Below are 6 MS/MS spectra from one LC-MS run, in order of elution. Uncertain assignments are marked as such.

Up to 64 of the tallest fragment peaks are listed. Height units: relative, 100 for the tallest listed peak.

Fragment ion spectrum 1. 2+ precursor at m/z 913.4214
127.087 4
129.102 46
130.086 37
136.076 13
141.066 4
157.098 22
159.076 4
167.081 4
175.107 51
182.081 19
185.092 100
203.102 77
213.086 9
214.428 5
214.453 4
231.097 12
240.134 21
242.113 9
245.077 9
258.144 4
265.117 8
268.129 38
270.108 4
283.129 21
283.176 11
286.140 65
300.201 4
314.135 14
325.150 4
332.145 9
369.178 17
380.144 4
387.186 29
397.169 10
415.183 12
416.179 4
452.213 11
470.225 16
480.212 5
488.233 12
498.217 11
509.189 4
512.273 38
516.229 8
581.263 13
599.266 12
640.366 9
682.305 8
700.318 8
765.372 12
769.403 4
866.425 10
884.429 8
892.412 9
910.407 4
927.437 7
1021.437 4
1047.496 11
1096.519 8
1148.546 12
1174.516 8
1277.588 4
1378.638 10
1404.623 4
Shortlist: unidentified

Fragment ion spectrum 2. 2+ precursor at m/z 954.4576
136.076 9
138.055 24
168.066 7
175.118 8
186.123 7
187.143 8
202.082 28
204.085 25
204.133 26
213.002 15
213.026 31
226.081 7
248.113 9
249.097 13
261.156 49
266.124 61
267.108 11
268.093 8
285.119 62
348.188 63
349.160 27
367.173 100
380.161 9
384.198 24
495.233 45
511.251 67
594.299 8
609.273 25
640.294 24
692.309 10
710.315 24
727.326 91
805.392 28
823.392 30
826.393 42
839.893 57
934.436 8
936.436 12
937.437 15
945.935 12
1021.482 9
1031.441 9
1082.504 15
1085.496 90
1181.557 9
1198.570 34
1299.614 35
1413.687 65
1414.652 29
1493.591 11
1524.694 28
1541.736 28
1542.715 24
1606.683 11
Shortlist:
- TQHQNTIMQVSEYSGGK (good)
Peaks accounted for:
y2 204.133
y3 261.156
y4 348.188
y5 511.251
y6 640.294
y7 727.326
y8 826.393
y10 1085.496
y11 1198.570
y12 1299.614
y13 1413.687
y14 1541.736
y15^2 839.893
b3 367.173
b4 495.233
b5 609.273
b6 710.315
b7 823.392
b9 1082.504
b10 1181.557
y2-H2O 186.123
y14-NH3 1524.694
b3-H2O 349.160
b6-H2O 692.309
b7-H2O 805.392
b8-H2O 936.436
b8-NH3 937.437
b13-H2O 1542.715
precursor-NH3^2 945.935
internal SGG 202.082
internal QH 266.124
imm. Y 136.076

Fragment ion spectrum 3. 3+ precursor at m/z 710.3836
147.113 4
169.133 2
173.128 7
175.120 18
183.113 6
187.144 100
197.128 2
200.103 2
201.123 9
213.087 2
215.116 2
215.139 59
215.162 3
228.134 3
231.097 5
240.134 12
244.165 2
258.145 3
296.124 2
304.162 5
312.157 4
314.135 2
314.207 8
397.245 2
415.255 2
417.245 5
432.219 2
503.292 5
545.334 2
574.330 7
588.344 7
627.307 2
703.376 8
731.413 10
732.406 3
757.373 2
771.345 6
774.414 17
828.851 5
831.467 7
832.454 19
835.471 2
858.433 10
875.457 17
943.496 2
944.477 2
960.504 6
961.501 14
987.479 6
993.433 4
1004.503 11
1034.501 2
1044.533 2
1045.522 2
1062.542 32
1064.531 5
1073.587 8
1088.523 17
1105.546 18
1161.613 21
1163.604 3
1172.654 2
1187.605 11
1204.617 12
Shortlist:
- EKAELQQQVLEKEASVAAR via the M+2 peak (fair)
- EKAELQQ[Deamidated]QVLEKEASVAAR via the M+1 peak (speculative)
- EKAELQQQ[Deamidated]VLEKEASVAAR via the M+1 peak (speculative)
- EKAELQ[Deamidated]QQVLEKEASVAAR via the M+1 peak (speculative)
The extra dalton could be deamidation or an isotope peak.
Peaks accounted for for the first candidate:
y1 175.120
y5 503.292
y6 574.330
y7 703.376
y8 831.467
y9 960.504
y10 1073.587
y11 1172.654
y15^2 835.471
b2 258.145
y9-NH3 943.496
b2-H2O 240.134
b3-NH3 312.157
y9 isotope 961.501

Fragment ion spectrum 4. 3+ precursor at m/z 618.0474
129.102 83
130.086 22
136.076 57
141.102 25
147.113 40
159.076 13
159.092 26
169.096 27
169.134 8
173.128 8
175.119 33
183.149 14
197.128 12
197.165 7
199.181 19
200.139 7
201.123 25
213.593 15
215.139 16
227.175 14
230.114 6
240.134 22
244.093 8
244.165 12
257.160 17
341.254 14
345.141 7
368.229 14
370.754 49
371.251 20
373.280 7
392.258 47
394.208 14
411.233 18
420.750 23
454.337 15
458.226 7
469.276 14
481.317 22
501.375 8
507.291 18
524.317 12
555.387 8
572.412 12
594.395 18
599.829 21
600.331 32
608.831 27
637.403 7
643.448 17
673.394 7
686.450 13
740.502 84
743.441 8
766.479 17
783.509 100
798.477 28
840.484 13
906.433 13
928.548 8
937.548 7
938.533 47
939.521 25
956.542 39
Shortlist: unknown

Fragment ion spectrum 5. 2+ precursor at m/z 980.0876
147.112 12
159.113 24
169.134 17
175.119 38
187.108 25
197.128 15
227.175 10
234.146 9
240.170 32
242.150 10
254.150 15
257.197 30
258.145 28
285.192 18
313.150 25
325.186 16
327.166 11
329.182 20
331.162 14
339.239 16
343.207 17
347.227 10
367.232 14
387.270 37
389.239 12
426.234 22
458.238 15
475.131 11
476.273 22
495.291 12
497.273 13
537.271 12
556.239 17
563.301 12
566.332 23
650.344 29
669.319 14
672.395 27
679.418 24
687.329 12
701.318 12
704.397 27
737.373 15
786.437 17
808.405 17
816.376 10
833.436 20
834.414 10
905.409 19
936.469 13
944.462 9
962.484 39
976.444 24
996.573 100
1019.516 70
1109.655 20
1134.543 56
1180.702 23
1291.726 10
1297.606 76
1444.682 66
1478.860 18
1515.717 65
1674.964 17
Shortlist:
- K[Carbamyl]IPVGLQALPINPDIISK (good)
Peaks accounted for:
y1 147.112
y2 234.146
y3 347.227
y6 672.395
y7 786.437
y9 996.573
y10 1109.655
y11 1180.702
y14 1478.860
y16 1674.964
b2 285.192
y12-NH3 1291.726
a2 257.197
internal PVG 254.150
internal PIN 325.186
internal IPVG 367.232
internal PVGLQ 495.291
internal PINPD 537.271
internal PVGLQA 566.332

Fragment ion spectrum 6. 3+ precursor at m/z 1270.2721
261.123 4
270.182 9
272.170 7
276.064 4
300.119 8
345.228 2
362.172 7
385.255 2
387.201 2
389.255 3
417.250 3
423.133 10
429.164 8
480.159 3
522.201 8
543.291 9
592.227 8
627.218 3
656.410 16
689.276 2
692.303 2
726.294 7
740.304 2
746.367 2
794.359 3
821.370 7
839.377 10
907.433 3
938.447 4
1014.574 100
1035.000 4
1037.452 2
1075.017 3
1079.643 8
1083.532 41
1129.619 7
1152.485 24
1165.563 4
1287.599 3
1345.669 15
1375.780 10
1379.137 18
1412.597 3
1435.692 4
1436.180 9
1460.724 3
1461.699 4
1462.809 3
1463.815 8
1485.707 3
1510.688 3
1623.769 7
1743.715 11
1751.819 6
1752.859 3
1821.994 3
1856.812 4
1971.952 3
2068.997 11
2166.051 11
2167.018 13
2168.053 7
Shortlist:
- VLGFC[Carbamidomethyl]DFVLPSDEYPPGYKYDSEDPNFPLTGLR via the M+1 peak (firm)
Peaks accounted for:
y3 345.228
y6 656.410
y9 1014.574
y12 1345.669
y14 1623.769
y17 1971.952
y18 2068.997
y18^2 1035.000
y19 2166.051
y19^2 1083.532
y24^2 1379.137
y25^2 1435.692
b3 270.182
b4 417.250
b6 692.303
b7 839.377
b8 938.447
y19-NH3^2 1075.017
b7-H2O 821.370
b19-H2O 2167.018
b31-H2O^2 1751.819
a4 389.255
internal YP 261.123
internal C[Carbamidomethyl]D 276.064
internal PSD 300.119
internal DFV 362.172
internal FC[Carbamidomethyl]D 423.133
internal PSDE 429.164
internal GFC[Carbamidomethyl]D 480.159
internal C[Carbamidomethyl]DFV 522.201
internal PPGYK 543.291
internal PSDEY 592.227
internal PSDEYP 689.276

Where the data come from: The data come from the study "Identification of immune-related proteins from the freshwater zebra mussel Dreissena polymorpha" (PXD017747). Taxon: Dreissena polymorpha. Proteolysis: trypsin. The measurements were made on Q Exactive HF.